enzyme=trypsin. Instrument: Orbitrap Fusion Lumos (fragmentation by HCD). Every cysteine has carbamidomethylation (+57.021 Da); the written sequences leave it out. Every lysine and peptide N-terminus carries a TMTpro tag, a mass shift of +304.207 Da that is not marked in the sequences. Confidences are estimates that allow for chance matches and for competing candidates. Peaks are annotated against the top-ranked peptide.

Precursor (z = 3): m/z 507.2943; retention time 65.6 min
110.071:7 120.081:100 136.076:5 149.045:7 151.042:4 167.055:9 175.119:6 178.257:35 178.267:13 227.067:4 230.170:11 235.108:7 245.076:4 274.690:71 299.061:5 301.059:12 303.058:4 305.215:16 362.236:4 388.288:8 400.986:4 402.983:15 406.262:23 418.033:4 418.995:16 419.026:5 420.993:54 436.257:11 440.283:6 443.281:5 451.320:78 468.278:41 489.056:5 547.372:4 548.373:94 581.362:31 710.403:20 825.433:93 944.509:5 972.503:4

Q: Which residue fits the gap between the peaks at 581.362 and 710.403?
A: That is a gap of 129.041, so it matches glutamate (E) (residue mass 129.043).

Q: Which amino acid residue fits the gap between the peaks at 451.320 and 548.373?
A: It works out to 97.053, which fits proline (P) (residue mass 97.053).

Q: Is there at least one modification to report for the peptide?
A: No, there is none to report.

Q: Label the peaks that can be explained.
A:
| m/z | ion |
|---|---|
| 451.320 | y1 +K |
| 548.373 | y2 +P |
| 274.690 | y2²⁺ |
| 468.278 | b1 +Y |
| 581.362 | b2 +L |
| 710.403 | b3 +E |
| 825.433 | b4 +D |
| 972.503 | b5 +F |
| 440.283 | a1 |
| 944.509 | a5 |
| 227.067 | internal ED-H2O |
| 245.076 | internal ED |
| 120.081 | immonium F |
| 136.076 | immonium Y |
| 305.215 | whole tag |

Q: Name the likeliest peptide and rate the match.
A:
1) YLEDFPK (prob. 98%)